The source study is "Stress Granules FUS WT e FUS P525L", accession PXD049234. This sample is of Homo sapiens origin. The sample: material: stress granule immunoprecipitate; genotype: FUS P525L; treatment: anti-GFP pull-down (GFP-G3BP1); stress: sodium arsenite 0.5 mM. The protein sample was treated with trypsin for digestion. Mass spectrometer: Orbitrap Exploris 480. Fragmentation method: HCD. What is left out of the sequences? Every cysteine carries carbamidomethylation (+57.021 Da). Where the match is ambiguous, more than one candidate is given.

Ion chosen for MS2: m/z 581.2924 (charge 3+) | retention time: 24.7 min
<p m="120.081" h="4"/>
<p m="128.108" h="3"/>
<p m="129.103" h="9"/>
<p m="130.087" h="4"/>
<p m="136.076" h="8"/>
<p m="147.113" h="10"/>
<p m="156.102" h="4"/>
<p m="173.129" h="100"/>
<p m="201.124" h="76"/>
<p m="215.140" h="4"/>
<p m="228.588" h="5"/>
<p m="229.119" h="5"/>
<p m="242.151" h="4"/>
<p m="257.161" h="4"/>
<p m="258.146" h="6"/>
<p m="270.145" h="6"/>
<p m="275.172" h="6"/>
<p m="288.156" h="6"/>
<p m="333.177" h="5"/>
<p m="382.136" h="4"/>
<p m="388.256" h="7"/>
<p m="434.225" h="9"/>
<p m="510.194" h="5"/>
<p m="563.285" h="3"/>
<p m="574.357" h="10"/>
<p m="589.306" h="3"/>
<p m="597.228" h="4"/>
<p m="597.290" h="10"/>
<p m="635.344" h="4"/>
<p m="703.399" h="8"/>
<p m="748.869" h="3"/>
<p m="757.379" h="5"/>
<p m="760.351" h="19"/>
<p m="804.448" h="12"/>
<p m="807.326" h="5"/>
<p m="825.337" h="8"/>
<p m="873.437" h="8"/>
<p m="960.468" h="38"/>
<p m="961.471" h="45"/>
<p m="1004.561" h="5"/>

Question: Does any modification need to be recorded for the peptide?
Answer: Negative.

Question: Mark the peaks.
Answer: 201.124 a2, 804.448 y7, 574.357 y5, 147.113 y1, 129.103 y1-H2O, 825.337 b7, 703.399 y6, 388.256 y3, 258.146 y2-NH3, 275.172 y2, 229.119 b2, 757.379 y13^2+, 807.326 b7-H2O, 510.194 internal DEHQ, 1004.561 y9, 382.136 internal DEH, 130.087 y1-NH3, 635.344 y11^2+, 257.161 y2-H2O, 748.869 y13-NH3^2+

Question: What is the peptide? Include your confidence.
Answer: DIDEHQSLTESVLQK [very strong, 99%]
Likely co-fragmented peptide: SISLYYTGEK [z=2] - 288.156 b3, 333.177 y3, 434.225 y4, 597.290 y5, 760.351 y6, 873.437 y7, 960.468 y8